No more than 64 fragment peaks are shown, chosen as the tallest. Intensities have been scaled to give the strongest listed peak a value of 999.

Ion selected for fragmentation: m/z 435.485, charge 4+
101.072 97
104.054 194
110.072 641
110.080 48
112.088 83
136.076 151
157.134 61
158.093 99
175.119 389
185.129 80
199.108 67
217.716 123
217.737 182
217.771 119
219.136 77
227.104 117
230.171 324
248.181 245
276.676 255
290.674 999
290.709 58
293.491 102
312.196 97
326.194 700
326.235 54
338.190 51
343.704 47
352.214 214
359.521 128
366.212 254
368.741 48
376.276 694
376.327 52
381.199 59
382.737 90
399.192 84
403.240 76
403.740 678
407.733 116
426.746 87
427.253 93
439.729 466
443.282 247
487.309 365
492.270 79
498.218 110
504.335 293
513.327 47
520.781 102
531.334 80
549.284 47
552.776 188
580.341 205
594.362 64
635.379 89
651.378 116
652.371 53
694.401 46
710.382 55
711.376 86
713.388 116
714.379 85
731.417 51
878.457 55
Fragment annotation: 101.072 Imm-Q, 104.054 Imm-M, 110.072 Imm-H, 230.171 intact tag, 293.491 b5+++, 366.212 b4++, 376.276 y1, 439.729 b5++, 487.309 y2-NH3, 504.335 y2, 552.776 b7++, 594.362 b3, 635.379 y3, 714.379 b4-NH3, 731.417 b4, 878.457 b5
What it could be: {"[+229.1629]-IHNHM[+15.9949]PEMQK[+229.1629]": "99%"}
Modifications: a TMT 6/10/11-plex tag on the N-terminus, oxidation on M5 and a TMT 6/10/11-plex tag on K10
Formula: C69[13C]8H125N19[15N]2O20S2
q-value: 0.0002
Protein: OXA1L, mitochondrial inner membrane protein (Oxa1l, D3ZRH1)
Location: 230-239
Observed mass: 1737.911 Da

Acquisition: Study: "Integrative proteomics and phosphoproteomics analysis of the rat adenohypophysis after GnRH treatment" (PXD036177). The sample originates from Rattus norvegicus. Experimental condition: material: adenohypophysis; multiplexed conditions: negative control and GnRH (gonadorelin) treated. For digestion, trypsin was used. Fragmentation: HCD; instrument: Q Exactive HF.